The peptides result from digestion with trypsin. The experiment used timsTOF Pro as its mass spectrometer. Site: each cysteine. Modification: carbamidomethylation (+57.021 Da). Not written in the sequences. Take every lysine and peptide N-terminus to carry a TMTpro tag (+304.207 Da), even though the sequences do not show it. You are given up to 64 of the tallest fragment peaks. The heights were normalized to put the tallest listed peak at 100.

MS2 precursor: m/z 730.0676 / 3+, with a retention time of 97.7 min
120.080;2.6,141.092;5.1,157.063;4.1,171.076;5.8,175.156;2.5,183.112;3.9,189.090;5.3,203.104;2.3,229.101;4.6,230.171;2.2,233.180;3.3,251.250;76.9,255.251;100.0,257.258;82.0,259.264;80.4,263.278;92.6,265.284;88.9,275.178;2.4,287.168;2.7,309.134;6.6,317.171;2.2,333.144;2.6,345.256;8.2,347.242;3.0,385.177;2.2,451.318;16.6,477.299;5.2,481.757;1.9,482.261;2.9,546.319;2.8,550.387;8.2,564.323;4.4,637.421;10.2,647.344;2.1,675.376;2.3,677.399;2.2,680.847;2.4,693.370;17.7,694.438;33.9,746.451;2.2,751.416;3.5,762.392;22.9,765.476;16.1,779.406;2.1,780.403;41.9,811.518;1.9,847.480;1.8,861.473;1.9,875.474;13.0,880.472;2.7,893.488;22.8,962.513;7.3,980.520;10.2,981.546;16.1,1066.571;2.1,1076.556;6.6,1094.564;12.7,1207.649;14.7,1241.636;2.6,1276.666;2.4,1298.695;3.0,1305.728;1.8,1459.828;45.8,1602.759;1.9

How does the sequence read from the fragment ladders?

At charge 3+, a precursor m/z of 730.0676 gives a neutral mass of 2187.181 Da.

y ions, from the C-terminus, starting at water plus a proton (19.018):
y1 451.318: +432.300 = K(+304.21)
y2 550.387: +99.069 = V
y3 637.421: +87.034 = S
y4 694.438: +57.017 = G
y5 765.476: +71.038 = A
y7 981.546: +216.070 = a gap (could be D + T, or E + S, in either order)
Mass difference, last y ion to MH+: 1206.64 = residues not identified by this step

Reading the b ions from the N-terminus, with a proton (1.007) as the start:
b2 477.299: +476.292 = a gap (could be A + T, after taking off the terminal +304.21, in either order)
b3 564.323: +87.024 = S
b4 693.370: +129.047 = E
b5 780.403: +87.033 = S
b6 893.488: +113.085 = L/I
b7 980.520: +87.032 = S
b8 1094.564: +114.044 = N
b9 1207.649: +113.085 = L/I

What the steps support is {476.292}SESLSNL{216.070}AGSVK; they leave the rest open. Each L may be isoleucine.

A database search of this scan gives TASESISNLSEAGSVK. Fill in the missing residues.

476.292 = (+304.21)-TA (calculated 476.292)
216.070 = SE (calculated 216.075)
Peptide mass: 2187.188 Da (calculated).

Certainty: 99%
Annotation: y1 +K at 451.318, y2 +V at 550.387, y3 +S at 637.421, y4 +G at 694.438, y5 +A at 765.476, y7 +SE at 981.546, b2 +TA at 477.299, b3 +S at 564.323, b4 +E at 693.370, b5 +S at 780.403, b6 +I at 893.488, b7 +S at 980.520, b8 +N at 1094.564, b9 +L at 1207.649, b3-H2O at 546.319, b5-H2O at 762.392, b6-H2O at 875.474, b7-H2O at 962.513, b8-H2O at 1076.556, b10-H2O at 1276.666, a8 at 1066.571